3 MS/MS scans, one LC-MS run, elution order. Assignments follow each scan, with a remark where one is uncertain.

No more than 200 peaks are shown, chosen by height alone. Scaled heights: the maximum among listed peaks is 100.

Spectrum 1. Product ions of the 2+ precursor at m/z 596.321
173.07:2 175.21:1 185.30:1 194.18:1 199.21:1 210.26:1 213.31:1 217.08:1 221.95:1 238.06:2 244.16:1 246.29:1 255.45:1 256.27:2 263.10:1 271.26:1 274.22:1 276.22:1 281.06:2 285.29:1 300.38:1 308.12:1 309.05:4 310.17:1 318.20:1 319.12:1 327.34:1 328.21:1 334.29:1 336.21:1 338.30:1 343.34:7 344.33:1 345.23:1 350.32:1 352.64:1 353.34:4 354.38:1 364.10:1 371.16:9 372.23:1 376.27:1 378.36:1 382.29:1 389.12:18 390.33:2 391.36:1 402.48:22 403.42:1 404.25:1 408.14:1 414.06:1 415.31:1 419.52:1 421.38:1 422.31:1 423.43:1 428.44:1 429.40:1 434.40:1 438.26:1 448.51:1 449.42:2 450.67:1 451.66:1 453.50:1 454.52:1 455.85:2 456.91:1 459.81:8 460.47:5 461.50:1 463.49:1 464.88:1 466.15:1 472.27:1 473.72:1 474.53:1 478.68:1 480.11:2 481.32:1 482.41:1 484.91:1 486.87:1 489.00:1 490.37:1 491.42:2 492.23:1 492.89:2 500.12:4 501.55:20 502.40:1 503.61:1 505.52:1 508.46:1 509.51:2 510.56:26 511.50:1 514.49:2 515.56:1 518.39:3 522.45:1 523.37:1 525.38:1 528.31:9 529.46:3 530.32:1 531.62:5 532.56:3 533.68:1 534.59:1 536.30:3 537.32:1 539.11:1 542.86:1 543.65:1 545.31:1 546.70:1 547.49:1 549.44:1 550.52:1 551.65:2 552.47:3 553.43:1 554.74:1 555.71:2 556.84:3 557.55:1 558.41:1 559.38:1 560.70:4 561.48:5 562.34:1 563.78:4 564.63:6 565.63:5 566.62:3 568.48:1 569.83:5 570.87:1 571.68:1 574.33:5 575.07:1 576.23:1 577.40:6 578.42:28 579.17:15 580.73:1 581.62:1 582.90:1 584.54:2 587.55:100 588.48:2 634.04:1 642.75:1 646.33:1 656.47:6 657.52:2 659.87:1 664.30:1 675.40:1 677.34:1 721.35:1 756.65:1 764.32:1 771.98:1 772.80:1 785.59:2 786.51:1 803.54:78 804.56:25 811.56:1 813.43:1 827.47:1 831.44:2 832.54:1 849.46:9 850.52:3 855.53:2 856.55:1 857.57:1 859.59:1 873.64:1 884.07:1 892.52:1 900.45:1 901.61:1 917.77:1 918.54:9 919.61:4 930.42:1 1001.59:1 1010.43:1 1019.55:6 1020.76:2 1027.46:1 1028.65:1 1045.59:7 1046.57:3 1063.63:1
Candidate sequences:
#1 ATTN(+0.98)FKGQPVK	high
Matched intensity: 61%
Protein: Thiol peroxidase (tpx, A0A0P0FKD8)
Peak labels:
b3-H2O 256.27
y3 343.34
b4-H2O 371.16
b4 389.12
y7++ 402.48
y8++ 459.81
y9-H2O++ 501.55
y9++ 510.56
b5-H2O 518.39
y5 528.31
y5 M+1 529.46
b5 536.30
b5 M+1 537.32
precursor-H2O++ 587.55
y6 656.47
y6 M+1 657.52
y7 803.54
y7 M+1 804.56
b8 849.46
b8 M+1 850.52
y8 918.54
y8 M+1 919.61
y9 1019.55
b10 1045.59
b10 M+1 1046.57

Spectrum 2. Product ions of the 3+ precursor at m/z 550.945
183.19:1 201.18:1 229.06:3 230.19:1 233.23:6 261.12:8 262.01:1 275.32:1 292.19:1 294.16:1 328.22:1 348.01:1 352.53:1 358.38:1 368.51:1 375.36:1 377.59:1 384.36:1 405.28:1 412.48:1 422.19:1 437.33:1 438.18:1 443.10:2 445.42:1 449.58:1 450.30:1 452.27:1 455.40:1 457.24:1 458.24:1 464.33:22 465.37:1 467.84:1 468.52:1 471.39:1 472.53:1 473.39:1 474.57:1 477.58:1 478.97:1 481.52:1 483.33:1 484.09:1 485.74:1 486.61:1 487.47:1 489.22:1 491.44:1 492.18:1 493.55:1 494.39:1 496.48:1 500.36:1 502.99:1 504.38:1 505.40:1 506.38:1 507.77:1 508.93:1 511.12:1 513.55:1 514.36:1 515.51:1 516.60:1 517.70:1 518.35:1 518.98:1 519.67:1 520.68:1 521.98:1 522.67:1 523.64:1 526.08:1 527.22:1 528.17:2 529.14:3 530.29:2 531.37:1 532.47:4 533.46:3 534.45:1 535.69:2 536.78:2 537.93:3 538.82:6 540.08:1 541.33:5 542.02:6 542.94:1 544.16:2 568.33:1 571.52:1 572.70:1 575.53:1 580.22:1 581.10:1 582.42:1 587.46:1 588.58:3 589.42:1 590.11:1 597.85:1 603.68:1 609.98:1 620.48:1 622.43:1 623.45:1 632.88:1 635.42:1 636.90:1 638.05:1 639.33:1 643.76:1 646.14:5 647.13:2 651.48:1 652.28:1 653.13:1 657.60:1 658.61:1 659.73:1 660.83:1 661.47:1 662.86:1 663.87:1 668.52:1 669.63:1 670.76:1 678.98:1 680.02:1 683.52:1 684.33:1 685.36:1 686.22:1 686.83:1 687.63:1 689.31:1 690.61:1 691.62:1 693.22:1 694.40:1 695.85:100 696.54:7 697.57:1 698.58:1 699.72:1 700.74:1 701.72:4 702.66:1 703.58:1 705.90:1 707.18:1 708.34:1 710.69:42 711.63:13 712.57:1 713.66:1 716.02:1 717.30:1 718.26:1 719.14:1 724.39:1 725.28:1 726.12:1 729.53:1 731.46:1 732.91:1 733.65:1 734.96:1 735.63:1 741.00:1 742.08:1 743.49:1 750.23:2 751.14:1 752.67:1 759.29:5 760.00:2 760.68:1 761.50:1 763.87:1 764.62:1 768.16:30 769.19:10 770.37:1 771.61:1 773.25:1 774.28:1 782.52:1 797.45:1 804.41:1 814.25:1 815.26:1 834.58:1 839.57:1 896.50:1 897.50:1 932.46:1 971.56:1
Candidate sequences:
#1 IDEDNN(+0.98)LVISMEKK as its M+2 isotope	medium
#2 IDEDN(+0.98)NLVISMEKK as its M+2 isotope	very low
Peak labels, taking the likeliest candidate:
b2 229.06
y11++ 646.14
y12++ 710.69
y13-H2O++ 759.29
y13++ 768.16

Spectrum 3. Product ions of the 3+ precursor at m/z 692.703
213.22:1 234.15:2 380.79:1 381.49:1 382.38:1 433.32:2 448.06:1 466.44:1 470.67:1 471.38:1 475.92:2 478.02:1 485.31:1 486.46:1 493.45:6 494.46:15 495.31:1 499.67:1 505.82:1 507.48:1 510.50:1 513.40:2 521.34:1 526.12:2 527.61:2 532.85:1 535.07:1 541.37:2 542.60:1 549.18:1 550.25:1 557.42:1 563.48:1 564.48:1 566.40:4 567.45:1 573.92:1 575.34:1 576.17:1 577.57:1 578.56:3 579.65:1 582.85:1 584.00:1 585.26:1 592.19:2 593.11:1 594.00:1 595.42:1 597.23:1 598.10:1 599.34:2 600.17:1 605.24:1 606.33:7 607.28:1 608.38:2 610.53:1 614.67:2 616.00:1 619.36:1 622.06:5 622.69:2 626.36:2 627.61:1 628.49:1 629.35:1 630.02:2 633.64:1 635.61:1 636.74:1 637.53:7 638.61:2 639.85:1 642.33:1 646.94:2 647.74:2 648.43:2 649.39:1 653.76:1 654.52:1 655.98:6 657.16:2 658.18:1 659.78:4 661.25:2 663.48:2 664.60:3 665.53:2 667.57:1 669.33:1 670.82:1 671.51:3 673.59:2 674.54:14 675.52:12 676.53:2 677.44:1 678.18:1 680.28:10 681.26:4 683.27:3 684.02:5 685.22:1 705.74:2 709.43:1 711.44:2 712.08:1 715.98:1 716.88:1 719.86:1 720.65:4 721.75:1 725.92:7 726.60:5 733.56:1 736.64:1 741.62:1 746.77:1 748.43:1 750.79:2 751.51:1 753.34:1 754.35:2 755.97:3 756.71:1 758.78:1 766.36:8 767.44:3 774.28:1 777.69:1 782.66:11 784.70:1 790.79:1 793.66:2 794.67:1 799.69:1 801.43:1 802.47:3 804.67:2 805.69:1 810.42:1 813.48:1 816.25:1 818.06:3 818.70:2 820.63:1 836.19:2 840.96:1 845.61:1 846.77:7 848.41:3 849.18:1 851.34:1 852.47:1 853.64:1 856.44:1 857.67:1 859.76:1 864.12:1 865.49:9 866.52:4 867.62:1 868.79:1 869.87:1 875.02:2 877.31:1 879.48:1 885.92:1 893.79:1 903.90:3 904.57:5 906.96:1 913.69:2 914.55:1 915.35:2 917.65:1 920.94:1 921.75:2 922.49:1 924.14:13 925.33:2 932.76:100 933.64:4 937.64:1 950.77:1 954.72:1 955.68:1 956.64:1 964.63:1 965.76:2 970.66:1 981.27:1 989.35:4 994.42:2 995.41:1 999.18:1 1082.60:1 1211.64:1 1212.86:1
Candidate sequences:
#1 VLGN(+0.98)GALTNKLEVEANAFSK	high
Matched intensity: 39%
Protein: Large ribosomal subunit protein uL15 (rplO, Q8A495)
Peak labels:
y8++ 433.32
y5 566.40
y5 M+1 567.45
b12++ 606.33
b7-H2O 608.38
b7 626.36
y6 637.53
y6 M+1 638.61
b13++ 655.98
b14++ 720.65
y13++ 725.92
b15++ 755.97
y7 766.36
y7 M+1 767.44
y14++ 782.66
y15++ 818.06
y16++ 846.77
y8 865.49
y8 M+1 866.52
y18++ 932.76
y19++ 989.35
y9 994.42
y9 M+1 995.41

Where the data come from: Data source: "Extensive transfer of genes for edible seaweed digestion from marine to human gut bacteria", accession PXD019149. Taxon: Bacteroides thetaiotaomicron. Recorded for this sample: strain: 3731. Proteolysis was carried out with trypsin. Setup: LTQ Orbitrap Classic, CID. The fragment scans are low resolution (about ±0.5 m/z).